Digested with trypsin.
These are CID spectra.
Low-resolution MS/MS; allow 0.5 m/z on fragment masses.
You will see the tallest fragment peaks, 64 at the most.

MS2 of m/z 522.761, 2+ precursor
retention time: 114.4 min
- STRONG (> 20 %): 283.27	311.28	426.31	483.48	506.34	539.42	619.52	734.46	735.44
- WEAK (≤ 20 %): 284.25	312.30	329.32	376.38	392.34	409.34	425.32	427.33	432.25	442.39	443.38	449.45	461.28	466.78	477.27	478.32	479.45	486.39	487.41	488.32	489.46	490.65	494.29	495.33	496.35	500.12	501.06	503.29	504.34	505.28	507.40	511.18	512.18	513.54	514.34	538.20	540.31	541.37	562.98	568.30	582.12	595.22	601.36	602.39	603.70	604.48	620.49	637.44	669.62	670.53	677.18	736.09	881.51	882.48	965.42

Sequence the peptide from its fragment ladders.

Taking the precursor at m/z 522.761 with its charge of 2+, we get a neutral mass of 1043.507 Da.

In the y series, reading runs from the C-terminus and begins at water plus a proton (19.018):
y ion 409.34: +390.32 = a stretch that the mass alone does not identify
y ion 506.34: +97.00 = P
y ion 619.52: +113.18 = L/I
y ion 734.46: +114.94 = D
y ion 881.51: +147.05 = F
Delta (MH+ - last y): 163.00 = Y

b ions: N-terminus first, starting mass one proton (1.007):
b2 311.28: +310.27 = a gap, perhaps F + Y, or M(+15.99) + Y
b3 426.31: +115.03 = D
b4 539.42: +113.11 = L/I

From these steps alone: YFDLP[390.32]. L stands for leucine or isoleucine, which have the same mass.

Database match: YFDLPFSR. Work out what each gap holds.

390.32: FSR, 390.202 by calculation
The peptide's calculated mass is 1043.508 Da.

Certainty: firm, 99%
What each peak is:
| m/z | ion |
|---|---|
| 734.46 | y6 |
| 506.34 | y4 |
| 283.27 | a2 |
| 426.31 | b3 |
| 735.44 | y6 isotope |
| 311.28 | b2 |
| 619.52 | y5 |
| 539.42 | b4 |
| 507.40 | y4 isotope |
| 540.31 | b4 isotope |
| 427.33 | b3 isotope |
| 620.49 | y5 isotope |
| 881.51 | y7 |
| 488.32 | y4-H2O |
| 392.34 | y3-NH3 |
| 409.34 | y3 |
| 882.48 | y7 isotope |